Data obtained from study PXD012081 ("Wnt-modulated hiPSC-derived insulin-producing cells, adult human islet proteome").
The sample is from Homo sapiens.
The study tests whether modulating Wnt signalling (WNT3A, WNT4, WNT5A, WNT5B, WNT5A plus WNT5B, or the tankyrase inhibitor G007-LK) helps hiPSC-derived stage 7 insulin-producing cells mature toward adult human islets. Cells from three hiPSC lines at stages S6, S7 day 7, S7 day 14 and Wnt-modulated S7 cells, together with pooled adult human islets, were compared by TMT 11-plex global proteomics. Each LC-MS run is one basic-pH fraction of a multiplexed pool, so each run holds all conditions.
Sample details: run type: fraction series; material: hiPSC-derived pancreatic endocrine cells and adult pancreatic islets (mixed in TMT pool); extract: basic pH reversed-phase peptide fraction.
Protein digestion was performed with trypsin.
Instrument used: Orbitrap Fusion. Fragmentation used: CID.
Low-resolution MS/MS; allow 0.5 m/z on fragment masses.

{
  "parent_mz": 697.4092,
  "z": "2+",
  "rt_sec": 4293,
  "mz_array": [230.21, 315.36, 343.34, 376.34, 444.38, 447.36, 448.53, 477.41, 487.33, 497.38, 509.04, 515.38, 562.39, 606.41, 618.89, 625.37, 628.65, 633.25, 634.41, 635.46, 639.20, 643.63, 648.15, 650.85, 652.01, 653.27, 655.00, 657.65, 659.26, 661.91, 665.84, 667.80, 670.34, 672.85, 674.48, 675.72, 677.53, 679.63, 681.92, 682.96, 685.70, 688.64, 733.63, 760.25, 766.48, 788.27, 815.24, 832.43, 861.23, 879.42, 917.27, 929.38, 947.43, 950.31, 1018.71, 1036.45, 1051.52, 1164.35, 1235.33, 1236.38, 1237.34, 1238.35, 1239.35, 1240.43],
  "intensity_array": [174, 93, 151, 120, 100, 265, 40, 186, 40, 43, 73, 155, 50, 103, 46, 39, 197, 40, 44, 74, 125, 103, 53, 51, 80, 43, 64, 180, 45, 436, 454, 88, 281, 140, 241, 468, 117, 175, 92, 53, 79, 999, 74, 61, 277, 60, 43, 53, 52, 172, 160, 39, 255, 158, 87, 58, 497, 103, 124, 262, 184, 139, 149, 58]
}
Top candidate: [+229.1629]-ITALC[+57.0215]ETK[+229.1629] - 0.99
PTMs: a TMT 6/10/11-plex tag on the N-terminus, carbamidomethylation on C5 and a TMT 6/10/11-plex tag on K8
Chemical formula: C55[13C]8H110N12[15N]2O18S
Theoretical neutral mass: 1392.8052 Da
Matched intensity: 36%
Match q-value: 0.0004
Species: Homo sapiens
Stretches of unproven order: none
Assigned peaks: a1 (315.36); b1 (343.34); y1 (376.34); b2 (444.38); y2 (477.41); a3 (487.33); b3-18 (497.38); b3 (515.38); y3 (606.41); b4 (628.65); precursor-18(2+) (688.64); y4 (766.48); y5 (879.42); y6 (950.31); b7 (1018.71); y7 (1051.52)